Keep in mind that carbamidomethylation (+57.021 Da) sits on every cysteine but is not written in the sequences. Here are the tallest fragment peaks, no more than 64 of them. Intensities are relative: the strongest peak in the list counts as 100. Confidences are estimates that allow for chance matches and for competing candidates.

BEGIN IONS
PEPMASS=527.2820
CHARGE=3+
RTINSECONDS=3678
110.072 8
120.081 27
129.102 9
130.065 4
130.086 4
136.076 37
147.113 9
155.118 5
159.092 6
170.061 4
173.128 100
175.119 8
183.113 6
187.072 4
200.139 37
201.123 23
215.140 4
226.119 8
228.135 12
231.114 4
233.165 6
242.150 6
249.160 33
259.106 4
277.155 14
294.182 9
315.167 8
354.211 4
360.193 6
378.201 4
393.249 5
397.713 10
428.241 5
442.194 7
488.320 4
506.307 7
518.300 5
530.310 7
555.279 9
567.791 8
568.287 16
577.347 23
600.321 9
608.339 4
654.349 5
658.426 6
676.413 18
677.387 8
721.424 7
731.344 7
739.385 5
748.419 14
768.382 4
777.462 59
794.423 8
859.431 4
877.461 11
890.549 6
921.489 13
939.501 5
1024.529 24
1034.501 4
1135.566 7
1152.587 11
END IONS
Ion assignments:
| m/z | ion |
|---|---|
| 147.11 | y1 |
| 294.18 | y2 |
| 393.25 | y3 |
| 530.31 | y4 |
| 677.39 | y5 |
| 748.42 | y6 |
| 877.46 | y7 |
| 1024.53 | y8 |
| 1152.59 | y9 |
| 201.12 | b2 |
| 315.17 | b3 |
| 129.10 | y1-H2O |
| 130.09 | y1-NH3 |
| 277.16 | y2-NH3 |
| 1135.57 | y9-NH3 |
| 567.79 | y9-H2O²⁺ |
| 568.29 | y9-NH3²⁺ |
| 183.11 | b2-H2O |
| 173.13 | a2 |
| 200.14 | internal-LN-CO |
| 228.14 | internal-LN |
| 242.15 | internal-IQ |
| 110.07 | immonium H |
| 120.08 | immonium F |
Proposed peptide: SLNIQFEAFHVFK
Confidence: confident
Modified residues: none
Monoisotopic mass: 1578.8195 Da
Precursor error: +3.0 ppm
Bond coverage: 11 of 12
Neutral mass: 1578.824 Da

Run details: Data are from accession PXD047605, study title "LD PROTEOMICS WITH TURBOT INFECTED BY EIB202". The sample was prepared from Scophthalmus maximus. Digestion of the proteins employed trypsin. Setup: Q Exactive HF, HCD.